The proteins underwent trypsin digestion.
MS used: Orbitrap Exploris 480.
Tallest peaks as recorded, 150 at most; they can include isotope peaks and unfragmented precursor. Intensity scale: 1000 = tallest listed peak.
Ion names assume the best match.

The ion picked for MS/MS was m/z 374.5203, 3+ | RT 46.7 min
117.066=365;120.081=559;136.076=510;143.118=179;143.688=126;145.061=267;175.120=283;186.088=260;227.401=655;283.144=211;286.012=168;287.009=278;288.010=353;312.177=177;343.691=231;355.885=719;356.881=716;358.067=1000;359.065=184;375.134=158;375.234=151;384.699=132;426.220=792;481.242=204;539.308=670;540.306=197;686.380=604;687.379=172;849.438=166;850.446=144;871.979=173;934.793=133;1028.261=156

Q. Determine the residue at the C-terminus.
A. R (arginine).

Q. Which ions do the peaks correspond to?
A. 117.066 a2, 120.081 immonium F, 136.076 immonium Y, 145.061 b2, 175.120 y1, 186.088 GQ internal, 312.177 y2, 343.691 y5^2+, 426.220 y3, 539.308 y4, 540.306 y4 M+1, 686.380 y5, 687.379 y5 M+1, 849.438 y6, 850.446 y6 M+1

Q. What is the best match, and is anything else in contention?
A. SGQYFINHR
Confidence: very strong

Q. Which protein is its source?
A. Small ribosomal subunit protein uS2 (rpsB, Q04HW3), residues 87 to 95.

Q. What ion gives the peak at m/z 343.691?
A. Identity of m/z 343.691: y5^2+ - the last 5 residues (FINHR), charge 2+.

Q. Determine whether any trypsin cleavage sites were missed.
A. There are none.

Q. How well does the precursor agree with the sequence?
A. Computed m/z 374.5211, giving -2.1 ppm error.